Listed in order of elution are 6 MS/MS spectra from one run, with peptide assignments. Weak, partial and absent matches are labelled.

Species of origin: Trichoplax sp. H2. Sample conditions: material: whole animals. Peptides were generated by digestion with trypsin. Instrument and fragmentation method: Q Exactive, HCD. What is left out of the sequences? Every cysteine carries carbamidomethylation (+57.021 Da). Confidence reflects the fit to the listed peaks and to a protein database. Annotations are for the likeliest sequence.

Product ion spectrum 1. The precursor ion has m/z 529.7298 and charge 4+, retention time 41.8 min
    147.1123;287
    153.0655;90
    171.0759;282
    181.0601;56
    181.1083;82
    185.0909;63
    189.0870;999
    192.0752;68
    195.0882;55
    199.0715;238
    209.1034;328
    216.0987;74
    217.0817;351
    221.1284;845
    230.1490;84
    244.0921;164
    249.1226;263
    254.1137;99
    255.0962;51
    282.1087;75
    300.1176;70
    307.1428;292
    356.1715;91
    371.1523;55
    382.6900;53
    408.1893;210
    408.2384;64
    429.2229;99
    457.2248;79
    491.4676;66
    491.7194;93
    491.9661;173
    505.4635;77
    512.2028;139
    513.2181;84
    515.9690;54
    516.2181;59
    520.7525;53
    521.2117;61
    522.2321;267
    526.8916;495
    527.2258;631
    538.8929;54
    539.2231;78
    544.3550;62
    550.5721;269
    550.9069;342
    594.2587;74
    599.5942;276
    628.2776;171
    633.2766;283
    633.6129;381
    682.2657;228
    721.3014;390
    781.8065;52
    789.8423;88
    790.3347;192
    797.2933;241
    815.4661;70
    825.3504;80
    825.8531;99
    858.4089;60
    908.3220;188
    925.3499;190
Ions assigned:
mz,ion
147.1123,y1 +K
307.1428,y2 +C
408.1893,y3 +T
522.2321,y4 +N
682.2657,y5 +C
797.2933,y6 +D
925.3499,y7 +Q
527.2258,y8²⁺ +K
628.2776,y10²⁺ +TT
721.3014,y12²⁺ +GE
789.8423,y13²⁺ +H
526.8916,y13³⁺
825.3504,y14²⁺ +A
550.5721,y14³⁺
599.5942,y15³⁺ +F
633.2766,y16³⁺ +T
217.0817,b2 +DT
908.3220,y7-NH3
199.0715,b2-H2O
300.1176,b3-H2O
189.0870,a2
181.1083,int(AH-CO)
195.0882,int(HG)
209.1034,int(AH)
216.0987,int(NT)
221.1284,int(TF-CO)
230.1490,int(TK)
244.0921,int(QD)
249.1226,int(TF)
356.1715,int(FAH)
550.9069,y14³⁺ iso1
633.6129,y16³⁺ iso1
825.8531,y14²⁺ iso1
Candidates:
#1 DTTFAHGETTKQDCNTCK at M+2 (confidence 99%)
Mods: only the fixed ones; Bond coverage: 14 of 17; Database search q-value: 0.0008; Observed mass: 2114.890 Da (M+2 peak)

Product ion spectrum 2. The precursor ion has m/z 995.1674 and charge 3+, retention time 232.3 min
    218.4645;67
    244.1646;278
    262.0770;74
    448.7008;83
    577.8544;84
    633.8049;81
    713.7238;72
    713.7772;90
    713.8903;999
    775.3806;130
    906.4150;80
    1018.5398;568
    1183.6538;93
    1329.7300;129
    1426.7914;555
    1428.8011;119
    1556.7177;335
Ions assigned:
mz,ion
244.1646,y2 +PK
1018.5398,y8
1329.7300,y11 +PTI
1426.7914,y12 +P
713.8903,y12²⁺
1556.7177,b15
448.7008,b9-H2O²⁺
775.3806,int(PICQLY)
Candidates:
#1 TAASDQDKPAVQQTDPPTIPICQLYPK at M+1 (confidence 60%)
Observed mass: 2982.480 Da (M+1 peak)

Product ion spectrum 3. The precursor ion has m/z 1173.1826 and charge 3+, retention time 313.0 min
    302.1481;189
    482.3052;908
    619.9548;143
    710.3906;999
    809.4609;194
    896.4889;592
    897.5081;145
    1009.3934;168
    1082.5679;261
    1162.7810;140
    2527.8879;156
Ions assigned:
mz,ion
482.3052,y4
710.3906,y7 +GGN
809.4609,y8 +V
896.4889,y9 +S
1082.5679,y10 +W
Candidates:
#1 SACLADSDGDGLSN[Deamidated]GEELGDPNCVWSVGGNPPIR at M+1 (confidence 45%)
#2 SACLADSDGDGLSNGEELGDPN[Deamidated]CVWSVGGNPPIR at M+1 (confidence 10%)
Observed mass: 3516.526 Da (M+1 peak)

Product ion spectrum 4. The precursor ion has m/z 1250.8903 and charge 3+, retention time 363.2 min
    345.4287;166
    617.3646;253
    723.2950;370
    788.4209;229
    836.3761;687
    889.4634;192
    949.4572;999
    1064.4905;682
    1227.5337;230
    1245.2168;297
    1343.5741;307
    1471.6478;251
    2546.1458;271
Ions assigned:
mz,ion
949.4572,b9
1064.4905,b10 +D
1471.6478,y27-NH3²⁺
Candidates:
#1 GSKAHYFSADSHEDCSQWLASLHSVMAADASEVR at M+1 (confidence 30%)
#2 GSKAHYFSADSHEDCSQ[Deamidated]WLASLHSVMAADASEVR (confidence 30%)
Either deamidation, or the instrument picked a heavier isotope.
Observed mass: 3749.649 Da (M+1 peak)

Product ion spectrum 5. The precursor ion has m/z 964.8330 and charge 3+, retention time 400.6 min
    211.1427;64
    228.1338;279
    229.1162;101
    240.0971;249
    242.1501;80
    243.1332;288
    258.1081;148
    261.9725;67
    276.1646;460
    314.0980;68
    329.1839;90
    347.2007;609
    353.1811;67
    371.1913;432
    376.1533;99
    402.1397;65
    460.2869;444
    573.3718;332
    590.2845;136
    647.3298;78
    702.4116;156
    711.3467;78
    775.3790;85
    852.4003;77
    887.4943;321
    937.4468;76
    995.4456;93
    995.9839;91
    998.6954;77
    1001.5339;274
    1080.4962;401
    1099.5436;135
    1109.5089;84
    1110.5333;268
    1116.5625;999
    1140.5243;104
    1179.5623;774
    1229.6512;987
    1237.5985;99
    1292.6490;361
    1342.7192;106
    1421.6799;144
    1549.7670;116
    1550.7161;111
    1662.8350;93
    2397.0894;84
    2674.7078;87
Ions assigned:
mz,ion
276.1646,y2 +TR
347.2007,y3 +A
460.2869,y4 +L
573.3718,y5 +I
702.4116,y6 +E
887.4943,y8 +GQ
1001.5339,y9 +N
1116.5625,y10 +D
1229.6512,y11 +L
1342.7192,y12 +I
1080.4962,b11
1179.5623,b12 +V
590.2845,b12²⁺
1292.6490,b13 +I
1421.6799,b14 +E
711.3467,b14²⁺
1549.7670,b15 +Q
775.3790,b15²⁺
1662.8350,b16 +I
1099.5436,y10-NH3
937.4468,b18-NH3²⁺
229.1162,int(DI)
240.0971,int(EQ-H2O)
242.1501,int(QI)
243.1332,int(IE)
258.1081,int(EQ)
353.1811,int(IEQ-H2O)
371.1913,int(IEQ)
Candidates:
#1 AIASDIDGHEAVIEQILDNGQEILATR at M+1 (confidence 98%)
Mods: none; Bond coverage: 14 of 26; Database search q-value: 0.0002; Observed mass: 2891.477 Da (M+1 peak)

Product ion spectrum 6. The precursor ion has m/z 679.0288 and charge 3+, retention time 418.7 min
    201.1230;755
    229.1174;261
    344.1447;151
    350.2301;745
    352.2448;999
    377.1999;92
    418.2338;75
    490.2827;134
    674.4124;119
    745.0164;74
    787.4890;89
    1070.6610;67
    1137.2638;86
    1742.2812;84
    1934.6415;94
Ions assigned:
mz,ion
377.1999,y3 +TEK
490.2827,y4 +L
674.4124,y6 +AI
787.4890,y7 +L
229.1174,b2 +DI
201.1230,a2
344.1447,int(LDD)
Candidates:
#1 DILDDIYDGQVLAILTEK at M+1 (confidence 90%)
Mods: none; Bond coverage: 5 of 17; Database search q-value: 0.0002; Observed mass: 2034.065 Da (M+1 peak)